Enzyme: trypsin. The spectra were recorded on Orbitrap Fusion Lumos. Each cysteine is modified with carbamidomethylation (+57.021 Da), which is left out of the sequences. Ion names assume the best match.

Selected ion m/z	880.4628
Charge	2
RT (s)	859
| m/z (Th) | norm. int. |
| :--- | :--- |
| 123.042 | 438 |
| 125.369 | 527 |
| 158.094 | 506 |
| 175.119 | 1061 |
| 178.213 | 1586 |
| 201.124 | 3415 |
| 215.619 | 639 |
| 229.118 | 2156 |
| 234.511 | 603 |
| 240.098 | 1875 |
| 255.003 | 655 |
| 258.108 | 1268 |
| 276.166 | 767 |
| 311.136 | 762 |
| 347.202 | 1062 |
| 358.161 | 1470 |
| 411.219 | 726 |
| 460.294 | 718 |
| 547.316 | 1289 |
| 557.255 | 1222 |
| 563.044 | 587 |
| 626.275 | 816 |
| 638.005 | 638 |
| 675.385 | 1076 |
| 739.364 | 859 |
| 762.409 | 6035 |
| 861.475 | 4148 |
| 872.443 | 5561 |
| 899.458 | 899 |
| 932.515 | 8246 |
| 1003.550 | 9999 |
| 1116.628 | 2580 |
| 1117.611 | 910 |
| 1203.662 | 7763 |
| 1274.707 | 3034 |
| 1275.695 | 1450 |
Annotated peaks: y1 = 175.119 | y2 = 276.166 | y3 = 347.202 | y4 = 460.294 | y5 = 547.316 | y6 = 675.385 | y7 = 762.409 | y8 = 861.475 | y9 = 932.515 | y10 = 1003.550 | y11 = 1116.628 | y12 = 1203.662 | y13 = 1274.707 | b2 = 229.118 | b3 = 358.161 | b5 = 557.255 | b9 = 899.458 | y1-NH3 = 158.094 | b6-H2O = 626.275 | b7-H2O = 739.364 | a2 = 201.124 | EQ-H2O internal = 240.098 | EQ internal = 258.108
Proposed sequence: DIEQASLAAVSQSLATR, 99%
Mods: none | Chemical formula: C73H126N22O28 | Calculated mass: 1758.9112 Da | Bonds covered: 15 of 16 | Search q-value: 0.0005 | Residues whose order the peaks leave open: D1-I2